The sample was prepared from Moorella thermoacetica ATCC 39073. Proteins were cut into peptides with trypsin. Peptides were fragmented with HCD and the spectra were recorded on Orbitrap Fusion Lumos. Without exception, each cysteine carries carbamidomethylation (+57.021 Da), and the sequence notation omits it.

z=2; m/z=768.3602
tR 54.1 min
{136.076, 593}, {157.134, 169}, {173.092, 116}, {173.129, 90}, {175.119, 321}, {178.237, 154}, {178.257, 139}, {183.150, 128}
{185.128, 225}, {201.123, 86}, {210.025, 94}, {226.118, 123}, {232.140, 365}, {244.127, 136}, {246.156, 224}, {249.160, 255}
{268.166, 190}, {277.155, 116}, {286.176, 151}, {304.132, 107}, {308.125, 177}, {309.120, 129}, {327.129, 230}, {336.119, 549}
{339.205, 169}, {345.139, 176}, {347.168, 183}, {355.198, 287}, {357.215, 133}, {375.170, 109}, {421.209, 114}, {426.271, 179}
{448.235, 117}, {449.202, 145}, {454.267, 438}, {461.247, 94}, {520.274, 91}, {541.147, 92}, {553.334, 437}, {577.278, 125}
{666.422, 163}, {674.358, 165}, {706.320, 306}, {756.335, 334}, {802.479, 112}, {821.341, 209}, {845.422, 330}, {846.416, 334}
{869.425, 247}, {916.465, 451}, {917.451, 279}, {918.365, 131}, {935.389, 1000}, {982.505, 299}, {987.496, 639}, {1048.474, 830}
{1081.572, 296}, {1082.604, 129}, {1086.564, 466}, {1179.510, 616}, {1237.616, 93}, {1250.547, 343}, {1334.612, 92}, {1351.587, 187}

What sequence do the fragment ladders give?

The precursor at m/z 768.3602 with charge 2+ has a neutral mass of 1534.706 Da.

In the y series, reading runs from the C-terminus and begins at water plus a proton (19.018):
y1 175.119: +156.101 = R
y2 246.156: +71.037 = A
y4 448.235: +202.079 = a gap that fits A + M, or T + T (order open)
y5 577.278: +129.043 = E
y6 706.320: +129.042 = E
y7 821.341: +115.021 = D
y8 935.389: +114.048 = N
y9 1048.474: +113.085 = L/I
y10 1179.510: +131.036 = M
y11 1250.547: +71.037 = A
y12 1351.587: +101.040 = T
From the final y ion to the full peptide (MH+): 184.13 = a gap that fits A + L/I (order open)

b ladder, read from the N-terminal end, beginning with a proton (1.007):
b2 185.128: +184.121 = a gap that fits A + L/I (order open)
b3 286.176: +101.048 = T
b4 357.215: +71.039 = A

Sequence with mass gaps: <184.121>TAMLNDEE<202.079>AR. L stands for leucine or isoleucine, which have the same mass.

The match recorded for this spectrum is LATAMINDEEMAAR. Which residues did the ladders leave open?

184.121 Da is LA, whose residues add up to 184.121.
202.079 Da is MA, whose residues add up to 202.078.
Peptide mass: 1534.712 Da (calculated).

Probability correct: 99%
What each peak is: 175.119 = y1 +R; 246.156 = y2 +A; 448.235 = y4 +MA; 577.278 = y5 +E; 706.320 = y6 +E; 821.341 = y7 +D; 935.389 = y8 +N; 1048.474 = y9 +I; 1179.510 = y10 +M; 1250.547 = y11 +A; 1351.587 = y12 +T; 185.128 = b2 +LA; 286.176 = b3 +T; 357.215 = b4 +A; 918.365 = y8-NH3; 268.166 = b3-H2O; 339.205 = b4-H2O; 157.134 = a2; 226.118 = internal-ATA-H2O; 244.127 = internal-ATA; 304.132 = internal-TAM; 375.170 = internal-ATAM